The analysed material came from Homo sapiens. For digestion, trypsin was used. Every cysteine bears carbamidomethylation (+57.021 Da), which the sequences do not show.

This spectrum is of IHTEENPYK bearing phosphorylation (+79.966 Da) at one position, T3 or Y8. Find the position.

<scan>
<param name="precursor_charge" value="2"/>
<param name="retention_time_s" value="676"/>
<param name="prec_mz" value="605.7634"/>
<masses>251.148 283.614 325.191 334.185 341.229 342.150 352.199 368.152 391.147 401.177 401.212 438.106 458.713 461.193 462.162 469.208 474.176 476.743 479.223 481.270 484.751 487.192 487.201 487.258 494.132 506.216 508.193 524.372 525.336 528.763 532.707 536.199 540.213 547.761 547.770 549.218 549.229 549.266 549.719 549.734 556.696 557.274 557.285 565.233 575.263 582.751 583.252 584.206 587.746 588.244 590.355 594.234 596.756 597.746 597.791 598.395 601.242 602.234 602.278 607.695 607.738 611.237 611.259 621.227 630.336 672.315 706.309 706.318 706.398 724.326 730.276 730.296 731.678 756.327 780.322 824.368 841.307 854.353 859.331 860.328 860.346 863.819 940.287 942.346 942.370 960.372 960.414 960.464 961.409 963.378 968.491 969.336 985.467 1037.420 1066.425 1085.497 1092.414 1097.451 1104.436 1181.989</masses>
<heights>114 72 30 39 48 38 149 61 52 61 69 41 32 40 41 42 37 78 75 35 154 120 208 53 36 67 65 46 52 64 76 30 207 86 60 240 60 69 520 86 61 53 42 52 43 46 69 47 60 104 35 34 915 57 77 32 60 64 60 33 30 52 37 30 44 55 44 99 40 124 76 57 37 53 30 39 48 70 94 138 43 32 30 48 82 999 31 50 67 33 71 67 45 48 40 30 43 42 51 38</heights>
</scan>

Take b3 at 352.199, y3 at 487.192 and b6 at 724.326: this evidence fits Y8 and not T3. The site is Y8: IHTEENPY[Phospho]K.

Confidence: 0.99
Interpreted peaks: 960.37 -> y7 | 596.76 -> precursor-H2O(2+) | 549.22 -> y8(2+) | 540.21 -> y8-H2O(2+) | 352.20 -> b3 | 724.33 -> b6 | 487.19 -> y3 | 251.15 -> b2 | 706.32 -> b6-H2O | 859.33 -> y6 | 942.37 -> y7-H2O | 730.28 -> y5 | 532.71 -> b8(2+) | 601.24 -> y4 | 841.31 -> y6-H2O | 584.21 -> y4-NH3 | 1097.45 -> y8 | 334.19 -> b3-H2O